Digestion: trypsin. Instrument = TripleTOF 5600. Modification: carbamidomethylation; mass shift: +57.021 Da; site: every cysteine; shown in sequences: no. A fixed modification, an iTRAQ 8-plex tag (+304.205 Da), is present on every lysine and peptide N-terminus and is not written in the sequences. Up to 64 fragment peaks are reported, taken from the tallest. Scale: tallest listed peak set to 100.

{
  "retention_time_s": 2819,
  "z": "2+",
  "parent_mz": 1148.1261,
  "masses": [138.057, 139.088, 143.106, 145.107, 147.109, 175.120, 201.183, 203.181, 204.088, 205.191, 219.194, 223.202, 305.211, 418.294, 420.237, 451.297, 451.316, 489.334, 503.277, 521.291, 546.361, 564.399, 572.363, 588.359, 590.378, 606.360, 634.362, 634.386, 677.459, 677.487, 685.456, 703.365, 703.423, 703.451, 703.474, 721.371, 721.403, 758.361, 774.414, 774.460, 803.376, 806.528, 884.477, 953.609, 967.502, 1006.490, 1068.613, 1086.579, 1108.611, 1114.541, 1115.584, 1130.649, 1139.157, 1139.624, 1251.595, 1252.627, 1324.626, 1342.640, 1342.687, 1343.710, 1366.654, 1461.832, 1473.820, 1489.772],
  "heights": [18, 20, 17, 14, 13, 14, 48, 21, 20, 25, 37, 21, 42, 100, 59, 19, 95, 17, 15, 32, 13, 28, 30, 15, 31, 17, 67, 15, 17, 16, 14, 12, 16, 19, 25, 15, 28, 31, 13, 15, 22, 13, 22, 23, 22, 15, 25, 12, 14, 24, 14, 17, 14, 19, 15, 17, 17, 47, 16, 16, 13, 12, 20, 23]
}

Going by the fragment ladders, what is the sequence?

Precursor neutral mass is 2294.238 Da (m/z 1148.1261, charge state 2+).

Beginning at water plus a proton (19.018), read the y ions from the C-terminus:
y1 451.316: +432.298 = K(+304.21)
y2 564.399: +113.083 = L/I
y3 677.487: +113.088 = L/I
y4 806.528: +129.041 = E
y5 953.609: +147.081 = F
From the last y ion to the intact peptide (MH+): 1341.64 = a stretch that the mass alone does not identify

For the b series, read from the N-terminus and start from a proton (1.007):
b1 420.237: +419.230 = D with the terminal +304.21
b2 521.291: +101.054 = T
b3 634.362: +113.071 = L/I
b4 721.403: +87.041 = S
b5 884.477: +163.074 = Y
b(n) 1342.687: +458.210 = a stretch that the mass alone does not identify

Result: DTLSY{458.210}FELLK, incomplete where a mass is shown. Each L may be isoleucine.

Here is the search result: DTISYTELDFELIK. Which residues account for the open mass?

Gap 458.210 -> TELD (458.201)
Peptide mass: 2294.251 Da (calculated).

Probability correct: 0.99
Ions assigned: 451.316 is y(1), 634.362 is b(3), 420.237 is b(1), 305.211 is cleaved tag, 521.291 is b(2), 564.399 is y(2), 721.403 is b(4), 1068.613 is y(6), 1114.541 is b(7), 953.609 is y(5), 884.477 is b(5), 967.502 is b(6)-H2O, 1139.624 is precursor-NH3^2+, 677.487 is y(3), 1342.687 is b(9), 503.277 is b(2)-H2O, 806.528 is y(4)